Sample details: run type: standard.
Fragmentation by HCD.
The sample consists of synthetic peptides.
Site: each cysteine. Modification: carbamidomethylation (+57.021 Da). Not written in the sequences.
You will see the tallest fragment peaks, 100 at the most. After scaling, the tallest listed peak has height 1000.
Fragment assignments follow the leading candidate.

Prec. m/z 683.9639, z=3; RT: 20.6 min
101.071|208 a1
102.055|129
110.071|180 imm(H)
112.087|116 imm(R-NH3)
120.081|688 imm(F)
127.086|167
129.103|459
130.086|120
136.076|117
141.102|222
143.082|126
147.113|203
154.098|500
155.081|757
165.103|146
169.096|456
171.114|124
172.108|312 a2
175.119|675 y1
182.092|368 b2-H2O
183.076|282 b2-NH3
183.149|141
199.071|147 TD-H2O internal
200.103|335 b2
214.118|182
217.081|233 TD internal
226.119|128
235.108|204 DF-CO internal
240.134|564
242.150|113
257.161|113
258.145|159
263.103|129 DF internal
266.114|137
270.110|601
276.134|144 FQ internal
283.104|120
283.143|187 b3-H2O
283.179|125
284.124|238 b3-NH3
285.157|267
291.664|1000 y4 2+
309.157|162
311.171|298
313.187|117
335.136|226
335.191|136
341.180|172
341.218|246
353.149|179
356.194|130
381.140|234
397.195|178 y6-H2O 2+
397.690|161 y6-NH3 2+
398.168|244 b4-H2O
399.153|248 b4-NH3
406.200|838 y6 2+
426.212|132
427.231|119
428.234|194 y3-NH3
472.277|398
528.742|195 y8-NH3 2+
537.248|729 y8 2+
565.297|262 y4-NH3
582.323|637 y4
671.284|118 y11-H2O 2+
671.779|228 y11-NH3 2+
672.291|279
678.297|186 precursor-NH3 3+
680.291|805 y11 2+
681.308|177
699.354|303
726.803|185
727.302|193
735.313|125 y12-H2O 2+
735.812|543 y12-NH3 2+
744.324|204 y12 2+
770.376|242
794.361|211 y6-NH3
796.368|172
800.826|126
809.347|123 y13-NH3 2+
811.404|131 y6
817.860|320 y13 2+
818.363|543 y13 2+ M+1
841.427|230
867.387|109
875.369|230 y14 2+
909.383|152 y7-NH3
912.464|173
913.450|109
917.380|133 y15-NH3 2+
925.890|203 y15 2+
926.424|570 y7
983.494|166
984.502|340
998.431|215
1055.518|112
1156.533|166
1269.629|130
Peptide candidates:
* QATDFQGNDFDNDHNRR 0.99
Mods: none; Chemical formula: C83H120N30O32; Theoretical neutral mass: 2048.8685 Da
Further peaks fit a co-eluting peptide: AVAAAAAAAGPAGAGGGR/2 at m/z 683.86, with b2 171.114, b3 242.150, b4 313.187, y9 699.354, y11 841.427, y12 912.464